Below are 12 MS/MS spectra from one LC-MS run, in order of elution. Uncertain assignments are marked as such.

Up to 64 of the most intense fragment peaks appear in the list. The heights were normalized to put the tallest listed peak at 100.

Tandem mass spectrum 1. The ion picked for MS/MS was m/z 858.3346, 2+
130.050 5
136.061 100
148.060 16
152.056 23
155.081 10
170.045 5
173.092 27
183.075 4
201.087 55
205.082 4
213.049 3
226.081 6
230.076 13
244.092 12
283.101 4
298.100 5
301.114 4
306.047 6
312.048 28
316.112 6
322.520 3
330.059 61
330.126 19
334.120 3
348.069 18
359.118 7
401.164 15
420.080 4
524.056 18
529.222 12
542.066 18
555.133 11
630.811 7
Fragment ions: y1 +E at 148.060, y2 +G at 205.082, y3 +E at 334.120, b2 +AE at 201.087, b3 +E at 330.126, b4 +A at 401.164, b5 +Q at 529.222, y1-H2O at 130.050, y3-H2O at 316.112, b2-H2O at 183.075, a2 at 173.092, int. NEG-H2O at 283.101, int. NEG at 301.114, int. DNE at 359.118
Best candidate: AEEAQKTES[+79.9663]VDNEGE
How sure: 60%
Runners-up: AEEAQKT[+79.9663]ESVDNEGE [35%]
These differ only in where the modification sits.

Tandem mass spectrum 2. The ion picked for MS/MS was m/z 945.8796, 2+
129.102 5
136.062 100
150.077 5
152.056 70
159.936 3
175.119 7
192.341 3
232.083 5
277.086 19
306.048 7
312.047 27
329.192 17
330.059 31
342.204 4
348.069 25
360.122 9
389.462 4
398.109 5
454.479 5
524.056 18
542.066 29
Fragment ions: y1 +R at 175.119, y3 +PG at 329.192, b2 +M[+15.9949]E at 277.086, b3-H2O at 360.122
Best candidate: M[+15.9949]ETVSNASSSSNPSS[+79.9663]PGR
How sure: 30%
Runners-up: M[+15.9949]ETVSNASSSS[+79.9663]NPSSPGR [5%]; M[+15.9949]ETVSNASSSSNPS[+79.9663]SPGR [5%]
These differ only in where the modification sits.

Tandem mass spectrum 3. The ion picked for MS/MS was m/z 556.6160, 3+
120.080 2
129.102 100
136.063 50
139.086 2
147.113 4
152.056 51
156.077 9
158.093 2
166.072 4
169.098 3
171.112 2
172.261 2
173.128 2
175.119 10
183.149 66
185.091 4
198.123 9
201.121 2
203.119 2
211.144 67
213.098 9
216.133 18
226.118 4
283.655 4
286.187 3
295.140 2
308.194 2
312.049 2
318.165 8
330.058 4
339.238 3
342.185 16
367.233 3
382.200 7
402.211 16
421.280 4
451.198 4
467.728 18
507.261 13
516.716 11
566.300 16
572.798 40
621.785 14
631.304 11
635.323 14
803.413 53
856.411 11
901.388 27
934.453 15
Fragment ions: no assignments
Best candidate: unidentified

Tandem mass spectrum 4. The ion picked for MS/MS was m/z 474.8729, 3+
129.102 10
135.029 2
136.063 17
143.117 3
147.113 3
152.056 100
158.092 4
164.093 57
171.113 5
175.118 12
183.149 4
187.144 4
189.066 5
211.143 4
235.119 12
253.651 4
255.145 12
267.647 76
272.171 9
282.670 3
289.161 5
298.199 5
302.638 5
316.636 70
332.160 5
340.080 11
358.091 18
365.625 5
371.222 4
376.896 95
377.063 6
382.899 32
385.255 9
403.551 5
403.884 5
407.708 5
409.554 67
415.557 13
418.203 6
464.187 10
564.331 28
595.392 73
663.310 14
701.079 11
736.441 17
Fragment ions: no assignments
Best candidate: no peptide assigned

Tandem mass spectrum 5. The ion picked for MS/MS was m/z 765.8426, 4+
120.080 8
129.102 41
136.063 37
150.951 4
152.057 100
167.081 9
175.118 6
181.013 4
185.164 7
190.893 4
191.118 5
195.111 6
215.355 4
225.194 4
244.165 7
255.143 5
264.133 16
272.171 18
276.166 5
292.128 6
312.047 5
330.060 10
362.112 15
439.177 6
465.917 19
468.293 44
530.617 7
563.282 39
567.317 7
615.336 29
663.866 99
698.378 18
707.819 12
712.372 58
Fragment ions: y1 +R at 175.118, y2 +P at 272.171, y4 +PV at 468.293, y11++ at 615.336, y12++ +P at 663.866, y15+++ +PPS[+79.9663] at 563.282, y2-NH3 at 255.143, y13-H3PO4++ at 698.378, a2 at 191.118, int. PP at 195.111, int. PPS[+79.9663] at 362.112, immonium F at 120.080
Best candidate: AFKPEETSSNS[+79.9663]DPPS[+79.9663]PPVLNNSHPVPR
How sure: 25%
Runners-up: AFKPEETS[+79.9663]SNSDPPS[+79.9663]PPVLNNSHPVPR [25%]; AFKPEETSS[+79.9663]NSDPPS[+79.9663]PPVLNNSHPVPR [20%]; AFKPEET[+79.9663]SSNSDPPS[+79.9663]PPVLNNSHPVPR [15%]
These differ only in where the modification sits.

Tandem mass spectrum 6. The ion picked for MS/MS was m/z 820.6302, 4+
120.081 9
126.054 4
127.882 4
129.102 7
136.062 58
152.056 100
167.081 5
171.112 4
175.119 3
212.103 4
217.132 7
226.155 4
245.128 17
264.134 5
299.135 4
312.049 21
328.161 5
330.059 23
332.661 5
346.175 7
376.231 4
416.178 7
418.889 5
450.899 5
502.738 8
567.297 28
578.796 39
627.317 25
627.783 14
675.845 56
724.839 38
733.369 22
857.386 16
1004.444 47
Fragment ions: y1 +R at 175.119, y5 at 567.297, y7++ +PS[+79.9663] at 416.178, y11++ at 627.783, y13++ +PP at 724.839, b8 at 857.386, b9 +F at 1004.444, b9++ at 502.738, y7-H3PO4 at 733.369, y11-H3PO4++ at 578.796, y12-H3PO4++ at 627.317, y13-H3PO4++ at 675.845, int. PN at 212.103, int. FP-CO at 217.132, int. FP at 245.128, int. PNS at 299.135, int. PFT at 346.175, immonium F at 120.081
Best candidate: KSDHGNAFFPNSPSPFTPPPPQTPS[+79.9663]PHGTR
How sure: 90%

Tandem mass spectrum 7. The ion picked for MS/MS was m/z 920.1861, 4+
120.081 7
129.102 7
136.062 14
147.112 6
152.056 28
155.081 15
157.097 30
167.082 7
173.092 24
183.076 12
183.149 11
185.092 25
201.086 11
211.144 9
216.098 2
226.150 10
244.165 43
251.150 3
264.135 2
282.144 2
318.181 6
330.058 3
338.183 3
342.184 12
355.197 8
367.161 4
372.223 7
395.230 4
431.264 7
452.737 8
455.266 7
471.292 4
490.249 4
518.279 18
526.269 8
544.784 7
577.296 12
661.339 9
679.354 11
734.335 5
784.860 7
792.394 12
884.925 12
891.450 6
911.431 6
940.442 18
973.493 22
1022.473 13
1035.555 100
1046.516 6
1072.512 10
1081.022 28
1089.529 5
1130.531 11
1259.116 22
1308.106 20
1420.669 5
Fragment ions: y1 +K at 147.112, y2 +P at 244.165, y3 +Q at 372.223, y4 +V at 471.292, y9 at 1035.555, y9++ at 518.279, y12++ +HQS[+79.9663] at 734.335, y13++ +T at 784.860, y15++ +SL at 884.925, y17++ +FQ at 1022.473, y22++ at 1308.106, b2 +EA at 201.086, y1-H2O at 129.102, y3-NH3 at 355.197, y16-NH3++ at 940.442, y17-H3PO4++ at 973.493, y22-H3PO4++ at 1259.116, b2-H2O at 183.076, b4-H2O at 367.161, b6-H2O at 577.296, a2 at 173.092, int. PS-CO at 157.097, int. PS-H2O at 167.082, int. PL-CO at 183.149, int. PS at 185.092, int. PL at 211.144, int. SQ at 216.098, int. IH at 251.150, int. PSP-H2O at 264.135, int. PSP at 282.144, int. IHS at 338.183, int. PLM at 342.184, int. PSPL at 395.230, int. PLMI at 455.266, int. PSPLM at 526.269, int. PLMIHS at 679.354, immonium F at 120.081
Best candidate: EAPSPLMIHSPQMSQFQSLTHQS[+79.9663]PPQQNVQPK
How sure: 85%

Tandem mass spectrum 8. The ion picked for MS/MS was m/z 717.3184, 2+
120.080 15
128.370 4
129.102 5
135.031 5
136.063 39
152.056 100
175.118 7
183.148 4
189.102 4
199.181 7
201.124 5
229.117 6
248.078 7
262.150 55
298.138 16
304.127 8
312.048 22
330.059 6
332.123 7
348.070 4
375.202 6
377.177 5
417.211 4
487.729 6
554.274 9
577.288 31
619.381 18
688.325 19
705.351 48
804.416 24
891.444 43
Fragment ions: y1 +R at 175.118, y2 +S at 262.150, y3 +D at 377.177, y5 +SL at 577.288, y6 +Q at 705.351, y7 +V at 804.416, y8 +S at 891.444, b2 +ID at 229.117, y6-NH3 at 688.325, y10-H3PO4++ at 554.274, b3-H3PO4 at 298.138, a2 at 201.124, immonium F at 120.080
Best candidate: IDS[+79.9663]FSVQSLDSR
How sure: 99%

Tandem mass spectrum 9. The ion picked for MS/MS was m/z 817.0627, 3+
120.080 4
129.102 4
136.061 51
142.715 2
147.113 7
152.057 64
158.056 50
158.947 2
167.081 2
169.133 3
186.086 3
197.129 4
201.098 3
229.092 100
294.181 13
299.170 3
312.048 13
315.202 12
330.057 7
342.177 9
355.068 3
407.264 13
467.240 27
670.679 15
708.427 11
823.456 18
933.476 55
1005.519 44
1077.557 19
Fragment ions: no assignments
Best candidate: no reliable match

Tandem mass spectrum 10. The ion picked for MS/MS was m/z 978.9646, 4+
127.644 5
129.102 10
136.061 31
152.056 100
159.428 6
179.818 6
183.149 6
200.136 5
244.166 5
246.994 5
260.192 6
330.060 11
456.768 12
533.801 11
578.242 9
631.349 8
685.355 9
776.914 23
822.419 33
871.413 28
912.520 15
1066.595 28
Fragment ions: y5 at 631.349, y8 +PLA at 912.520, y8++ at 456.768, y10 +PG at 1066.595, y10++ at 533.801, y6-NH3 at 685.355, y16-H3PO4++ at 822.419
Best candidate: VTLEGPSATAPASS[+79.9663]PGLAKPQMPPGPC[+57.0215]S[+79.9663]PGPLAQLQSR
How sure: 35%
Runners-up: VTLEGPS[+79.9663]ATAPASSPGLAKPQMPPGPC[+57.0215]S[+79.9663]PGPLAQLQSR [10%]; VTLEGPSATAPAS[+79.9663]SPGLAKPQMPPGPC[+57.0215]S[+79.9663]PGPLAQLQSR [10%]
These differ only in where the modification sits.

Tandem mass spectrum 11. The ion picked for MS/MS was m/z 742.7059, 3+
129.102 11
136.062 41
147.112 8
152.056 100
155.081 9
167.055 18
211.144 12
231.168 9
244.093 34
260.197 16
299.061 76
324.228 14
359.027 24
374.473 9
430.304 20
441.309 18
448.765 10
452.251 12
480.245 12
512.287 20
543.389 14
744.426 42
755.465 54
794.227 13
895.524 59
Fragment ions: y1 +K at 147.112, y2 +L at 260.197, y4 +GL at 430.304, y5 +L at 543.389, y7 +PD at 755.465, b3 +ADG at 244.093, y1-H2O at 129.102, y9-H3PO4 at 895.524, y15-H3PO4++ at 744.426, int. PPDGL at 480.245
Best candidate: ADGAPSAAPPDGLLAS[+79.9663]PDLGLLK
How sure: 90%

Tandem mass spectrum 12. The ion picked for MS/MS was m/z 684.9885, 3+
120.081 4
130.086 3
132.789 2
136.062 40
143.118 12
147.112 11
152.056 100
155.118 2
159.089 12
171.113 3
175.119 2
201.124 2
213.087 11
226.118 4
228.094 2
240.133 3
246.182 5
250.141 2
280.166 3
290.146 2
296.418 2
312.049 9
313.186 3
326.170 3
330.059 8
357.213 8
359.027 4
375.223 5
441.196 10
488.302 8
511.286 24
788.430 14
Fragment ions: no assignments
Best candidate: unknown

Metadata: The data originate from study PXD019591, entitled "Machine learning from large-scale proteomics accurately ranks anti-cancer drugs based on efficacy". The specimen is from Homo sapiens. Sample conditions: material: cancer cell line. Digestion was done with trypsin. The instrument used was Q Exactive Plus.